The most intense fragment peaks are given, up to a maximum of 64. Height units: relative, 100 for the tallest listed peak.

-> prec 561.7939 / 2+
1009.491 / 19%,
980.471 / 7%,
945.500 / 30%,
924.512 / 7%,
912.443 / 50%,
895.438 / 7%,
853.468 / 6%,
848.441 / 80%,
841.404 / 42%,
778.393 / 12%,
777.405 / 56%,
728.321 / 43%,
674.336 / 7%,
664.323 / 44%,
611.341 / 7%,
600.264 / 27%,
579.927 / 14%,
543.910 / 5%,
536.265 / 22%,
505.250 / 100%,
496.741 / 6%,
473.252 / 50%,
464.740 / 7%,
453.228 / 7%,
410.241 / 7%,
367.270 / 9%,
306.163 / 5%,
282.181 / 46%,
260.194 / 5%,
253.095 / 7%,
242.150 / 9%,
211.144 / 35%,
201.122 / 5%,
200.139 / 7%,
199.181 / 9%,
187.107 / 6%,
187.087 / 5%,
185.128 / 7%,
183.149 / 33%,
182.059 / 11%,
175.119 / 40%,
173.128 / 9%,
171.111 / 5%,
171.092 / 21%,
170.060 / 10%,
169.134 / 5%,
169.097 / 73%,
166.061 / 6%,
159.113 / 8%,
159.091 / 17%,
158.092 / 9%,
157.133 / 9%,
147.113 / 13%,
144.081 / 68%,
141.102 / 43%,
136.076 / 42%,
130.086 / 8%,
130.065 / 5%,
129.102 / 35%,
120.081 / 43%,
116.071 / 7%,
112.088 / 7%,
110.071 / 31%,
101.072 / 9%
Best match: LPALQM(ox)FMR [probable, 95%]
PTMs: oxidation on M6 | Precursor mass error: +0.6 ppm | Intensity explained: 58% | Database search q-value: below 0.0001 | Protein: 55 kDa erythrocyte membrane protein (Mpp1, P70290) | Residues: 156-164 | Protein's organism: Mus musculus | Order not shown by the fragments: F7-M8
Annotated peaks:
m/z 175.119: y1
m/z 453.228: y3
m/z 600.264: y4
m/z 728.321: y5
m/z 841.404: y6
m/z 912.443: y7
m/z 1009.491: y8
m/z 505.250: y8^2+
m/z 211.144: b2
m/z 282.181: b3
m/z 158.092: y1-NH3
m/z 536.265: y4-CH4SO
m/z 664.323: y5-CH4SO
m/z 777.405: y6-CH4SO
m/z 848.441: y7-CH4SO
m/z 945.500: y8-CH4SO
m/z 473.252: y8-CH4SO^2+
m/z 496.741: y8-NH3^2+
m/z 183.149: a2
m/z 410.241: internal PALQ
m/z 101.072: Imm-Q
m/z 112.088: Imm-R-NH3
m/z 120.081: Imm-F

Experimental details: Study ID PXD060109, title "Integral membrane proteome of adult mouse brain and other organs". Taxonomy: Mus musculus. Experimental condition: genotype: wild type; material: spleen; extract: integral membrane fraction (carbonate-extracted); time: adult. Digestion: trypsin.